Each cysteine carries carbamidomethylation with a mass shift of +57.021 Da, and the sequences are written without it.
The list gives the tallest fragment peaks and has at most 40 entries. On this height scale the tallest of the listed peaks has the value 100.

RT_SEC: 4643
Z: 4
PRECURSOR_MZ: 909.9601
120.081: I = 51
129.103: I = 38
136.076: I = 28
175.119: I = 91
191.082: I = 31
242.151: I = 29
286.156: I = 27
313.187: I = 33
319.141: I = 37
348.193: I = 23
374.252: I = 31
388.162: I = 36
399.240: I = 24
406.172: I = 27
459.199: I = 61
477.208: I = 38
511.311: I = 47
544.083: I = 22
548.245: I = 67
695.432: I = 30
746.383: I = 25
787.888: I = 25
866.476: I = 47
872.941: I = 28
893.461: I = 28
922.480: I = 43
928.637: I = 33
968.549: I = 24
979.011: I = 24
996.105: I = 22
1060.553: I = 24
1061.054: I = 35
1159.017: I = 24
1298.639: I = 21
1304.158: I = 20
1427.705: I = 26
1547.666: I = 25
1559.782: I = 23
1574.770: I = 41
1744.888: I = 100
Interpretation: (carb)-FQSAAIGALQEASEAYLVGLFEDTNLCAIHAKR (very strong)
Precursor mass error: +1.9 ppm
Cleavages seen: 17 of 32
Source protein: Histone H3.3 (H3-3A, P84243)
Protein positions: 85-117
Precursor neutral mass: 3635.811 Da
Order taken from the database: I6-Q10, E11-A15, G19-L20, E22-N25, L26-C27, A28-I29, A31-K32
Peak assignments:
| m/z | ion |
|---|---|
| 1744.888 | y15 |
| 175.119 | y1 |
| 548.245 | b5 |
| 459.199 | b4-H2O |
| 120.081 | imm F |
| 511.311 | y4 |
| 922.480 | y16 2+ |
| 1574.770 | y13 |
| 477.208 | b4 |
| 319.141 | b2 |
| 388.162 | b3-H2O |
| 1061.054 | y18 2+ iso1 |
| 313.187 | int ALQ |
| 374.252 | y3 |
| 191.082 | b1 |
| 695.432 | y6 |
| 242.151 | int LQ |
| 136.076 | imm Y |
| 872.941 | y15 2+ |
| 406.172 | b3 |
| 1427.705 | y12 |
| 787.888 | y13 2+ |
| 1060.553 | y18 2+ |
| 979.011 | y17 2+ |
| 968.549 | y8 |
| 348.193 | int AYL |
| 1304.158 | y23 2+ |

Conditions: The biological source of the sample is Homo sapiens. Recorded for this sample: clinical group: histologically normal; time: adult; material: natural killer cells; extract: basic reversed-phase peptide fractionation; method: basic reversed-phase fractionation, LTQ Orbitrap Elite; fraction: 08. Enzymatic digestion was performed using trypsin. The spectra were recorded with HCD fragmentation.